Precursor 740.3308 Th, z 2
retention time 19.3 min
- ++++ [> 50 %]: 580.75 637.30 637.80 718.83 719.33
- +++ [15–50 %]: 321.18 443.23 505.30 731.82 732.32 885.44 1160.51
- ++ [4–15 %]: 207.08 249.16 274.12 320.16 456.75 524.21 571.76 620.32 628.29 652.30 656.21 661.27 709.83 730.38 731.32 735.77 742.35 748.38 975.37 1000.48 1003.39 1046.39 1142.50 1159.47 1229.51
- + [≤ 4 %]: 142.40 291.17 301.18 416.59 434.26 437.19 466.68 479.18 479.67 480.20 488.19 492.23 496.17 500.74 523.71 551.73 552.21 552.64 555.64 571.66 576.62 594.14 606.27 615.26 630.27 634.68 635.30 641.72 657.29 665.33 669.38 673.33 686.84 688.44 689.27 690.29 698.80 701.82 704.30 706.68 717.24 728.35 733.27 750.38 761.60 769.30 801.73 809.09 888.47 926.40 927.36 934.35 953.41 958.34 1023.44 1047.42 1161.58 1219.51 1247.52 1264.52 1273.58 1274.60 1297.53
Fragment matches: 321.18 y(3) +SSK, 434.26 y(4) +L, 505.30 y(5) +A, 620.32 y(6) +D, 748.38 y(7) +Q, 885.44 y(8) +H, 443.23 y(8)^2, 1000.48 y(9) +D, 500.74 y(9)^2, 1160.51 y(10) +C[Carbamidomethyl], 580.75 y(10)^2, 1273.58 y(11) +I, 637.30 y(11)^2, 207.08 b(1) +[Carbamyl]-Y, 320.16 b(2) +I, 480.20 b(3) +C[Carbamidomethyl], 975.37 b(7), 488.19 b(7)^2, 1046.39 b(8) +A, 523.71 b(8)^2, 1159.47 b(9) +L, 730.38 y(7)-H2O, 492.23 y(9)-NH3^2, 1142.50 y(10)-H2O, 628.29 y(11)-H2O^2, 958.34 b(7)-NH3, 479.18 b(7)-H2O^2, 479.67 b(7)-NH3^2, 1229.51 b(10)-NH3, 615.26 b(10)-NH3^2, 731.32 precursor-H2O^2, 731.82 precursor-NH3^2, 274.12 int(IC[Carbamidomethyl]), 524.21 b(8)^2 M+1, 637.80 y(11)^2 M+1, 732.32 precursor-NH3^2 M+1, 1274.60 y(11) M+1
Top candidate: [Carbamyl]-YIC[Carbamidomethyl]DHQDALSSK, highly likely, 85%
Mods: carbamylation on the N-terminus and carbamidomethylation on C3
Monoisotopic mass: 1478.6460 Da
Precursor mass error: +0.7 ppm
Intensity explained: 57%
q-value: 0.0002

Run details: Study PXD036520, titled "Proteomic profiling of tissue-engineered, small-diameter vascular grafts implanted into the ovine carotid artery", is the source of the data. Sample: Ovis aries. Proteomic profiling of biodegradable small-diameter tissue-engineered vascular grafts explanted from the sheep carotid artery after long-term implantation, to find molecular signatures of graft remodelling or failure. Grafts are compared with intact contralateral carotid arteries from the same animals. Tissue homogenised in T-PER with protease inhibitors, acetone precipitation, urea, DTT/iodoacetamide, trypsin digestion, stage-tip desalting; label-free shotgun UHPLC-MS/MS on timsTOF Pro. Peptides were generated by digestion with trypsin. Spectrometer: timsTOF Pro.